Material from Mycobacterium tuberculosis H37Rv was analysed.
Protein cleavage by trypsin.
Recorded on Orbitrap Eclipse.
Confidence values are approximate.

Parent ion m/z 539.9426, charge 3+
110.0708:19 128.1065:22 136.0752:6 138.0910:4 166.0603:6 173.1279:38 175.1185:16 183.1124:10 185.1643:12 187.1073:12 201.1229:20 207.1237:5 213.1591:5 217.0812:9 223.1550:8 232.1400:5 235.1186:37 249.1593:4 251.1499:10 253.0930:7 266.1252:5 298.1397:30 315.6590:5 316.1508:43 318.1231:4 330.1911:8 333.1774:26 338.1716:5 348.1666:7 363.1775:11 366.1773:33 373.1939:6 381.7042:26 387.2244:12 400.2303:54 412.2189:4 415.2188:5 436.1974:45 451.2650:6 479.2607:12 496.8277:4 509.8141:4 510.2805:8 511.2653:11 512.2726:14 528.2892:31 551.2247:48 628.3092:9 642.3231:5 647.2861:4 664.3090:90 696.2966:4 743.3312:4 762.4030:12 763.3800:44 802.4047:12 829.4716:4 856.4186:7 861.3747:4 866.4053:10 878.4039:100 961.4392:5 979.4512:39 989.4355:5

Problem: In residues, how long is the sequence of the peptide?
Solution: 14 residues.

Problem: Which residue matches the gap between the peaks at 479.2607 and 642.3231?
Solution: The gap is 163.0624, which matches tyrosine (Y), residue mass 163.0633.

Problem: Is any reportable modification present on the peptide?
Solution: No, none.

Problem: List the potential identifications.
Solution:
1. IDHLYVDPHQPGAR [99%]

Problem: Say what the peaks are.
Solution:
y1	175.1185
y4	400.2303
y5	528.2892
y6^2	333.1774
y7	762.4030
y7^2	381.7042
b3	366.1773
b4	479.2607
b5	642.3231
b7	856.4186
y5-17	511.2653
y7-17^2	373.1939
b3-18	348.1666
a2	201.1229
a4	451.2650
internal-PHQ	363.1775
imm H	110.0708
imm Y	136.0752
Another precursor seems to contribute: VTDVLDTC(cam)R/2 at m/z 539.76, with b3 316.1508, b4 415.2188, y3 436.1974, y4 551.2247, y5 664.3090, y6 763.3800, y7 878.4039, y8 979.4512